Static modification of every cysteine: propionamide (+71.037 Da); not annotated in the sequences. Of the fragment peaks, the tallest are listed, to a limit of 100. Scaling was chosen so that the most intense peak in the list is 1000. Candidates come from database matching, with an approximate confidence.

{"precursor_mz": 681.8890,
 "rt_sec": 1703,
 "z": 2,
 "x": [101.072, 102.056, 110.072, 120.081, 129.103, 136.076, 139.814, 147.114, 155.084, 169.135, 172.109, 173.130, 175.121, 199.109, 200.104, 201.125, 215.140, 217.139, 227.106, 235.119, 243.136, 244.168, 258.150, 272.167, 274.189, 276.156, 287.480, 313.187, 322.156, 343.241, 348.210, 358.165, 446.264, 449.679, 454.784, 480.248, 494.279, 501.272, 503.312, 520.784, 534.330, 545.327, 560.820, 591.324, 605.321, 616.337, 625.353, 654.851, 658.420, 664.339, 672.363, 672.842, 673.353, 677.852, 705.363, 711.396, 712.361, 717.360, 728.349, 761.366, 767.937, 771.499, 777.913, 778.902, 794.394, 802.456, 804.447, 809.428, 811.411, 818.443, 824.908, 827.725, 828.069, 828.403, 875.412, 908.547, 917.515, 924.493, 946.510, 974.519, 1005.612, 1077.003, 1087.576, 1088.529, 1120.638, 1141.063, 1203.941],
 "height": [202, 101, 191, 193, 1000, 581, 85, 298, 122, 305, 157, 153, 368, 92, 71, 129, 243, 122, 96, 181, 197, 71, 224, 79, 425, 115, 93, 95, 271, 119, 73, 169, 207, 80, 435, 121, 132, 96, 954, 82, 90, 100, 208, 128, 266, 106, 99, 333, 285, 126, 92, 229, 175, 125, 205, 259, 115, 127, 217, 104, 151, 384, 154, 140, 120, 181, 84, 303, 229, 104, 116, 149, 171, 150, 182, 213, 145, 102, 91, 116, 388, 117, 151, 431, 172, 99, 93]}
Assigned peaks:
147.114  y1
276.156  y2
446.264  y4
545.327  y5
658.420  y6
771.499  y7
908.547  y8
454.784  y8++
1005.612  y9
503.312  y9++
1120.638  y10
560.820  y10++
625.353  y11++
243.136  b2
358.165  b3
705.363  b6
818.443  b7
917.515  b8
974.519  b9
129.103  y1-H2O
258.150  y2-H2O
616.337  y11-H2O++
215.140  a2
102.056  immonium E
110.072  immonium H
Leading candidate: LEDPHLLVGLEK
P(correct): 99%
Alternative assignments: n/a
Mods: none
Share of listed intensity explained: 40%
Neutral mass: 1361.763 Da

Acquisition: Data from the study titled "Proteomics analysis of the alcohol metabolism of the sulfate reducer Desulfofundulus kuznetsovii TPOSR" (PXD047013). The sample derives from Desulfofundulus sp. TPOSR. The sample: strain: TPOSR (DSM 110707); genome: GCF_011393055.1; material: cells; treatment: lactate (20 mM) as electron donor; time: mid-exponential phase. Proteins were digested with trypsin. Which instrument and fragmentation? Orbitrap Exploris 480 and HCD.